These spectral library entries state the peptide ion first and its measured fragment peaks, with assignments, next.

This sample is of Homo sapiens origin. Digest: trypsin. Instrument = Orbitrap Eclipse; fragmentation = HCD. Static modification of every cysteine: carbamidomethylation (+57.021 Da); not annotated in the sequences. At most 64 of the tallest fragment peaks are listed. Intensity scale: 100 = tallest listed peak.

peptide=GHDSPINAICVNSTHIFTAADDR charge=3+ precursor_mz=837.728
120.081 23 immonium F
136.076 33
175.119 44 y1
178.060 29
195.088 100 b2
197.129 21
229.014 60
229.046 61
276.135 57
290.146 51 y2
300.151 23
310.114 24 b3
318.993 18
331.141 25
375.207 26
397.147 50 b4
464.180 21
506.261 24
525.309 28
540.756 23
585.290 26
597.813 21
648.292 35 y6
741.429 24
787.919 28
795.358 88 y7
826.052 50
860.416 26 y15++
897.393 32
908.443 33 y8
962.588 24
1000.477 38 y18-H2O++
1045.502 42 y9
1058.019 53 y19++
1058.504 42
1081.600 49
1082.579 30
1095.531 29
1126.564 32
1159.567 34
1193.628 43
1200.569 67
1299.643 46
1329.634 24 y12-H2O
1347.631 37 y12
1399.708 28
1606.707 34 y14
2188.621 26
Estimated confidence: 0.99

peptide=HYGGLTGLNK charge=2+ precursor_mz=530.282
120.081 12
129.102 90 y1-H2O
129.113 7
130.086 19 y1-NH3
136.076 15 immonium Y
138.066 9
147.112 32 y1
175.119 21
199.107 5
201.123 5
209.091 8
226.118 30
228.112 13
229.036 15
233.132 11
244.127 22 y2-NH3
256.107 7
261.156 47 y2
273.134 100 a2
288.206 5
301.129 83 b2
306.151 12 b6-H2O++
334.660 12 b7-H2O++
340.141 13 b3-H2O
358.206 6
368.191 6
386.204 7 int(TGLN)
415.173 11 b4
431.262 17 y4
438.829 4
471.296 12
481.273 6
498.300 9
499.286 8
500.264 13 a5
521.273 22 p-H2O++
528.256 16 b5
532.308 18 y5
551.266 6
596.319 6
611.296 7 b6-H2O
616.355 5
629.305 10 b6
634.358 11
638.966 5
658.336 7
668.313 13 b7-H2O
686.321 56 b7
698.431 10
742.407 7 y8-NH3
746.384 6
759.434 100 y8
771.411 34
781.402 7 b8-H2O
799.398 29
800.424 5
859.474 7
905.480 7 y9-NH3
913.456 14 b9
914.440 17
922.497 81 y9
930.506 11
931.479 6
Estimated confidence: 0.99

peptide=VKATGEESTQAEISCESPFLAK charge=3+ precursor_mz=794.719
120.081 14 immonium F
129.102 45 y1-H2O
130.086 16 y1-NH3
136.075 14
147.112 29 y1
216.098 23
218.149 11 y2
228.170 8 b2
229.037 30
230.113 7 int(TQ)
261.155 16
294.182 9
329.183 12
331.233 9 y3
377.111 9 int(SCE)
390.196 14
443.223 10 b9-H2O++
448.238 7
476.232 13 y8++
476.718 9
488.198 8
546.603 9
551.769 13 b11++
575.349 36 y5
576.361 10
585.764 9
616.298 9 b12++
662.388 27 y6
715.368 9 b7
731.338 9
754.319 9
777.394 11
786.338 7
791.431 32 y7
885.427 11 b9-H2O
903.430 10 b9
951.455 48 y8
1038.492 100 y9
1102.538 15 b11
1103.564 10
1151.584 26 y10
1231.584 42 b12
1280.618 12 y11
1351.662 13 y12
1872.685 9
Estimated confidence: 0.99

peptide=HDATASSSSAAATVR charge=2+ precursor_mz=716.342
135.471 13
181.106 16
229.026 43
229.054 15
253.093 91 b2
263.068 16
306.120 37 b3-H2O
324.129 29 b3
349.263 12
407.166 28 b4-H2O
425.173 15 b4
496.209 15 b5
564.128 12
675.389 16 y7
707.334 62 p-H2O++
762.419 21 y8
849.443 31 y9
850.427 17
936.476 73 y10
1007.503 63 y11
1108.551 63 y12
1179.602 100 y13
1294.606 88 y14
Estimated confidence: 0.99

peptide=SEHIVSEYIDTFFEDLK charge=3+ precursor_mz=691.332
120.081 64 immonium F
129.102 14 y1-H2O
136.075 100 immonium Y
147.114 13 y1
184.322 11
189.086 14 a2
217.082 11 b2
229.029 72
229.116 13 int(ID)
230.113 11
249.159 12
260.196 30 y2
267.149 27 int(FF-CO)
295.143 51 int(FF)
346.139 13 int(DTF-H2O)
354.141 38 b3
364.147 12 int(DTF)
371.589 10
375.224 19 y3
392.145 22 int(FED)
394.211 16
460.758 12
467.224 46 b4
504.265 19 y4
538.292 12
566.297 44 b5
651.331 54 y5
676.362 25
735.331 10
764.350 51 b7-H2O
782.360 56 b7
798.400 54 y6
899.456 36 y7
917.422 13
920.492 34
945.420 60 b8
946.435 24
991.522 27
996.474 20 y8-H2O
1014.475 83 y8
1090.601 12
1344.512 11
Estimated confidence: 0.99